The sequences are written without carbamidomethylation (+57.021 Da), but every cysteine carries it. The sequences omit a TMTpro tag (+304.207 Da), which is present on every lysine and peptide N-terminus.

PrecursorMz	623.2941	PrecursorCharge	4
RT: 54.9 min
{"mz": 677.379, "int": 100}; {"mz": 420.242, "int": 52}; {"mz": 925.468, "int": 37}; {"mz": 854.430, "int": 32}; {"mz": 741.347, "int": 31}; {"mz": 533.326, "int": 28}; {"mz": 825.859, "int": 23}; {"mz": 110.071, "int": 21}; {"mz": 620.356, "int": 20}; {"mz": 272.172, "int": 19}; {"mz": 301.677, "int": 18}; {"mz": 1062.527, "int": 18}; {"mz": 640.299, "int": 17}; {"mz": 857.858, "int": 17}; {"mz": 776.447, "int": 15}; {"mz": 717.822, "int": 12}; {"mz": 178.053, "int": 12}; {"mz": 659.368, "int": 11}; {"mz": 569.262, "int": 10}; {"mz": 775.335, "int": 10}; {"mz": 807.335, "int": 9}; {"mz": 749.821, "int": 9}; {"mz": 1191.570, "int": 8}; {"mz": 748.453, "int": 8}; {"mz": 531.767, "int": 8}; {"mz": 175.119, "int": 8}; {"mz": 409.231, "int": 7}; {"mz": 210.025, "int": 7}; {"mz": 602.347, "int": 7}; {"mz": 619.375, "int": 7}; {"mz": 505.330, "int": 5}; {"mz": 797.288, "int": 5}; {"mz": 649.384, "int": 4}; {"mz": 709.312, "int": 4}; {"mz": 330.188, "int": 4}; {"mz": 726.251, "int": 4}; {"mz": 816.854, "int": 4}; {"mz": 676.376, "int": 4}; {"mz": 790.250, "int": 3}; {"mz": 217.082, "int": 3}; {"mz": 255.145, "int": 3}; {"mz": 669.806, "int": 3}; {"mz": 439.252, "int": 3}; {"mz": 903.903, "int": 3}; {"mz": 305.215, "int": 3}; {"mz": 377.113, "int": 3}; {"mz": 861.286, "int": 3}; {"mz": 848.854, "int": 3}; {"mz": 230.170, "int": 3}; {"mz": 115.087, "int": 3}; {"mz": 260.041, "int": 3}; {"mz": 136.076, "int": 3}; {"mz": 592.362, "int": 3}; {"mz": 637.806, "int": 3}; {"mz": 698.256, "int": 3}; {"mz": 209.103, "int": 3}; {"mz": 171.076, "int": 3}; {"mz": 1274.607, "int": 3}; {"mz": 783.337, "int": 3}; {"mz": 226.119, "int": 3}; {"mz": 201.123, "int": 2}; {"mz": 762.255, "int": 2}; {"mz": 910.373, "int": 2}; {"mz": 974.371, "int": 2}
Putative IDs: {"DLSGVTDCM(ox)EHALTACHPR": 0.99}
Elemental formula: C95[13C]7H165N29[15N]2O35S3
Theoretical neutral mass: 2489.1422 Da
Error: +2.0 ppm
Intensity explained: 84%
Protein match: Retinol dehydrogenase 16 (Rdh16, O54909)
Fragment assignments: 110.071 = H immonium, 175.119 = y_1, 201.123 = LS internal, 209.103 = HA internal, 217.082 = TD internal, 255.145 = y_2-NH3, 272.172 = y_2, 305.215 = intact tag, 377.113 = TDC internal, 409.231 = y_3, 420.242 = b_1, 505.330 = a_2, 531.767 = y_9++, 533.326 = b_2, 569.262 = y_4, 592.362 = a_3, 602.347 = b_3-H2O, 620.356 = b_3, 637.806 = y_11-CH4SO++, 640.299 = y_5, 649.384 = a_4, 659.368 = b_4-H2O, 669.806 = y_11++, 677.379 = b_4, 717.822 = y_12-CH4SO++, 741.347 = y_6, 748.453 = a_5, 749.821 = y_12++, 775.335 = y_13-CH4SO++, 776.447 = b_5, 807.335 = y_13++, 825.859 = y_14-CH4SO++, 848.854 = y_14-H2O++, 854.430 = y_7, 857.858 = y_14++, 925.468 = y_8, 1062.527 = y_9, 1191.570 = y_10, 1274.607 = y_11-CH4SO

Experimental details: The study covers Acyrthosiphon pisum and Mus musculus. Sample details: material: tissue membrane protein fraction (pooled TMT mix of six tissues); tmt channels: kidney, heart, brain, liver, brown adipose tissue, white adipose tissue (2 replicates each), tissue mixture; extract: SDC-ACE enriched de-palmitoylated peptides; method: TMTpro labelling, high pH RP fractionation, Orbitrap Exploris 480, HCD; fraction: high pH fraction 04. Peptides were generated by digestion with trypsin. The method of fragmentation was HCD.